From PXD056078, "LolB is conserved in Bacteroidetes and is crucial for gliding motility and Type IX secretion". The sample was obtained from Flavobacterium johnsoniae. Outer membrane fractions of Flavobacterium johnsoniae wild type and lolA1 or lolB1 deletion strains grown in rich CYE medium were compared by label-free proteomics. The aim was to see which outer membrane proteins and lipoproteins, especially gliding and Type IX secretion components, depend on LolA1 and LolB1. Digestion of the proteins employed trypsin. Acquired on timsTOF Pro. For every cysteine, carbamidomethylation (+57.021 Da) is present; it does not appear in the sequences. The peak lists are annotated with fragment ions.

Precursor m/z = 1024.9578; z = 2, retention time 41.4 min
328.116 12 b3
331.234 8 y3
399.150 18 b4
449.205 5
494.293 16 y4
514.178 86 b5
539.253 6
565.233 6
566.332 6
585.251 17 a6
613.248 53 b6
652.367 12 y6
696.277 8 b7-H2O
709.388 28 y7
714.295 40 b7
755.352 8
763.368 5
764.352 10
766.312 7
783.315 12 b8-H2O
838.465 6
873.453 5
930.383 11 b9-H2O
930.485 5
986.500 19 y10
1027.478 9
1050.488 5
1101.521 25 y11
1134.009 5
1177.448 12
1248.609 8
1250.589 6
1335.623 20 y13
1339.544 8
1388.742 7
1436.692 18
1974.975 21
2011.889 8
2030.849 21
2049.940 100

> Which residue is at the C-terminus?
Lysine, written K.

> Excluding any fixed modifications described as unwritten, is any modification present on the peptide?
Yes, cyclisation to pyroglutamate on the N-terminus.

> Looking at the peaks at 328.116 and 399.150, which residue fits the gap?
Gap: 71.034 | Match: alanine (A) | Residue mass: 71.037

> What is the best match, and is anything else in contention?
#1 (pyro)-QTDADVTSFDGGYGSAYLAK | 0.99

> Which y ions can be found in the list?
y3, y4, y6, y7, y10, y11 and y13.

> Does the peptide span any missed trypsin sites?
No, none.

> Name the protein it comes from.
1,4-dihydroxy-2-naphthoyl-CoA synthase (menB, A0A1M5V0Q3), residues 146 to 165.

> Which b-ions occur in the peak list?
b3, b4, b5, b6 and b7.